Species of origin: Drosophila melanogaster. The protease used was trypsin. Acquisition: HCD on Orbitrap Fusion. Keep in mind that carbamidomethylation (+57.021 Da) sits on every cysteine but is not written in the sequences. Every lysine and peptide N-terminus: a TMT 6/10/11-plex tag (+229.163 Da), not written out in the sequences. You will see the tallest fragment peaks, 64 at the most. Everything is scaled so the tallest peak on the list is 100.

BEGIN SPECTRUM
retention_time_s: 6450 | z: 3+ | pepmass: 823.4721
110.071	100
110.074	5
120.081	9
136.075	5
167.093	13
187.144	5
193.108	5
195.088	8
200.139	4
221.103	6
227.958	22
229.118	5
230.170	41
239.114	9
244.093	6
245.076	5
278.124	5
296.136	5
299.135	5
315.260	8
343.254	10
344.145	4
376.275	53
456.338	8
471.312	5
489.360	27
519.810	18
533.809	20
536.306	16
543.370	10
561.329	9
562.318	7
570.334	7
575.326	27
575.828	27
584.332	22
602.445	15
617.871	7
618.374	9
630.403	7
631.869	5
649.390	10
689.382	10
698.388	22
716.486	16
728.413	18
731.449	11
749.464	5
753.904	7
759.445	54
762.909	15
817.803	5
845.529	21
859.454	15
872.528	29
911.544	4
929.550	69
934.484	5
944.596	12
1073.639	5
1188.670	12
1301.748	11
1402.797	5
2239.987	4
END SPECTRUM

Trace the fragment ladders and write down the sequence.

Given a precursor m/z of 823.4721 and a charge of 3+, the neutral mass equals 2467.394 Da.

y series, C-terminal end first, starting from the mass of water plus a proton (19.018):
y1 376.275: +357.257 = K(+229.16)
y2 489.360: +113.085 = L/I
y3 602.445: +113.085 = L/I
y4 716.486: +114.041 = N
y5 845.529: +129.043 = E
y6 944.596: +99.067 = V
y7 1073.639: +129.043 = E
y8 1188.670: +115.031 = D
y9 1301.748: +113.078 = L/I
y10 1402.797: +101.049 = T
Difference between MH+ and the last y ion: 1065.60 = a gap, left open

Starting from a proton (1.007), the b series reads from the N-terminus:
b1 343.254: +342.247 = L/I with the terminal +229.16
b2 456.338: +113.084 = L/I
b3 543.370: +87.032 = S
b4 630.403: +87.033 = S
b5 759.445: +129.042 = E
b6 872.528: +113.083 = L/I
b7 929.550: +57.022 = G

Across the two ladders, b 929.550 to the complement of y 1402.797: 137.06 = H

The match is LLSSELGHTIDEVENLIK (calculated mass 2467.394 Da). The ladders do not distinguish L from I.

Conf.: 0.99
Interpreted peaks: 110.07 is H immonium | 929.55 is b7 | 759.45 is b5 | 376.28 is y1 | 230.17 is tag ion | 872.53 is b6 | 575.83 is b9-18^2 iso1 | 489.36 is y2 | 575.33 is b9-18^2 | 584.33 is b9^2 | 698.39 is b11^2 | 845.53 is y5 | 533.81 is b8^2 | 716.49 is y4 | 762.91 is b12^2 | 602.45 is y3 | 167.09 is int. GH-28 | 1188.67 is y8 | 944.60 is y6 | 1301.75 is y9 | 731.45 is a5 | 543.37 is b3 | 689.38 is b11-18^2 | 343.25 is b1 | 239.11 is int. HT | 456.34 is b2 | 315.26 is a1 | 195.09 is int. GH | 630.40 is b4 | 753.90 is b12-18^2 | 221.10 is int. HT-18 | 244.09 is int. EN | 1402.80 is y10 | 1073.64 is y7 | 631.87 is b10-18^2 | 229.12 is int. ID | 817.80 is precursor-17^3 | 278.12 is int. GHT-18 | 296.14 is int. GHT | 245.08 is int. DE | 344.15 is int. DEV | 911.54 is b7-18